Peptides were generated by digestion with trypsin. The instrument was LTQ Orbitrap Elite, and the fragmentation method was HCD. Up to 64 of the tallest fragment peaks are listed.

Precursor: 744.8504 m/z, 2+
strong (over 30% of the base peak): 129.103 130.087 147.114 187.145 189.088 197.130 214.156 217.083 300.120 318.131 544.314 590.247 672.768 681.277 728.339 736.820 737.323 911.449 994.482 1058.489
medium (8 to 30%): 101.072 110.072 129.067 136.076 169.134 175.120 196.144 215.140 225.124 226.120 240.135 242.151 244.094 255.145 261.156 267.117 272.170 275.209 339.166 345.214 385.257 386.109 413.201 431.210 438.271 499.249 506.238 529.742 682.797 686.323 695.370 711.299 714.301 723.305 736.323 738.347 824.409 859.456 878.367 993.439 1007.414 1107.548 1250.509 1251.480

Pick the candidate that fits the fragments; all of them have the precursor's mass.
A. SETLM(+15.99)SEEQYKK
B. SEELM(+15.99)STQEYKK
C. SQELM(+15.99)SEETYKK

Choice A (SETLM(+15.99)SEEQYKK). Matching the b and y ions to the spectrum gives 11 for A, 5 for B and 3 for C.

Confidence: very strong
Peaks accounted for:
  101.072 immonium Q
  129.103 y1-H2O+
  130.087 y1-NH3+
  136.076 immonium Y
  147.114 y1+
  189.088 a2+
  217.083 b2+
  275.209 y2+
  300.120 b3-H2O+
  318.131 b3+
  413.201 b4-H2O+
  431.210 b4+
  438.271 y3+
  529.742 y8++
  695.370 y5+
  736.323 p-NH3++
  824.409 y6+
  911.449 y7+
  994.482 y8-CH4SO+
  1058.489 y8+